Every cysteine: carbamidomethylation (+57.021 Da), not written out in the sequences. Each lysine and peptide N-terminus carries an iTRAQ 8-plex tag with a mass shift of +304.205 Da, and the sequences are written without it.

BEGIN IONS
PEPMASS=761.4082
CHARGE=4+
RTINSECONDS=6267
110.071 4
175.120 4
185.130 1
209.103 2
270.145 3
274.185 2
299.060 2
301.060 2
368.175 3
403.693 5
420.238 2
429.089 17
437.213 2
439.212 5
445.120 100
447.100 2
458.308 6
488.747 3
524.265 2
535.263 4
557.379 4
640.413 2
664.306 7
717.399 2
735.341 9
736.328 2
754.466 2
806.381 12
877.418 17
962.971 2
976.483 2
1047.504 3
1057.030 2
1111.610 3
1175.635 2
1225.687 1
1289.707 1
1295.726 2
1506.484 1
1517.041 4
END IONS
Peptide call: DDEAAAVALSSLVHALDELNM[+15.9949]VAIVR (confidence 0.99)
Modified residues: oxidation on M21; Error: +0.9 ppm; Share of listed intensity explained: 32%; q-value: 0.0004
Peak assignments: 110.071 [immonium H], 175.120 [y1], 274.185 [y2], 420.238 [b1], 437.213 [internal-HALD], 458.308 [y4], 535.263 [b2], 557.379 [y5], 640.413 [y6-CH4SO], 664.306 [b3], 735.341 [b4], 806.381 [b5], 877.418 [b6], 976.483 [b7], 1111.610 [y10-CH4SO], 1295.726 [y12-CH4SO]

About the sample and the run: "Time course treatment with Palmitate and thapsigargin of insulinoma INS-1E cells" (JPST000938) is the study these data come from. The sample analysed here came from Rattus rattus. Experimental condition: material: INS-1E insulinoma cells; strain: INS-1E. Peptides were generated by digestion with trypsin. Instrument = LTQ Orbitrap Velos; fragmentation = HCD.